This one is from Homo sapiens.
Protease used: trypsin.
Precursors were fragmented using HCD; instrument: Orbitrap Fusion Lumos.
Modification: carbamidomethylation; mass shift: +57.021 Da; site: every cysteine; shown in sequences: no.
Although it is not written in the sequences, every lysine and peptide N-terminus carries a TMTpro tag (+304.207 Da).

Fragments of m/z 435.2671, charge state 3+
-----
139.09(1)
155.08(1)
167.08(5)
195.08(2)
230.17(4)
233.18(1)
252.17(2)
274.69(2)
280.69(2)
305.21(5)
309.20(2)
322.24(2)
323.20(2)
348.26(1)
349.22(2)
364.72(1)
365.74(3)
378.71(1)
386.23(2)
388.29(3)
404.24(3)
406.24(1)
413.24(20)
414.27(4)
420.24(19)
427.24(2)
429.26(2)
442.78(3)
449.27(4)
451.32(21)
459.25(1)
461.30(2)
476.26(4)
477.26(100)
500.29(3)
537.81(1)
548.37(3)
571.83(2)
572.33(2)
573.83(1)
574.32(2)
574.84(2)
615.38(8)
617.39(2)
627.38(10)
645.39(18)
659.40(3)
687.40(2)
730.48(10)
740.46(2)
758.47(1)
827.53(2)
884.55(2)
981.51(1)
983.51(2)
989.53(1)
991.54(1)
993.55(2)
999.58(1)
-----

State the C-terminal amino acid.
Lysine, symbol K.

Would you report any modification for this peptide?
Yes. Mods: dehydration on S5.

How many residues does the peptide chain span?
The peptide has 7 residues.

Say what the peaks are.
451.32 y1
548.37 y2
274.69 y2++
617.39 y3
309.20 y3++
730.48 y4
365.74 y4++
827.53 y5
414.27 y5++
884.55 y6
442.78 y6++
420.24 b1
477.26 b2
574.32 b3
687.40 b4
459.25 b2-H2O
449.27 a2
659.40 a4
429.26 precursor-H2O+++
139.09 internal S[-18.0106]P-CO
155.08 internal GP
167.08 internal S[-18.0106]P
305.21 tag ion

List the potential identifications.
{"DGPIS[-18.0106]PK": "probable"}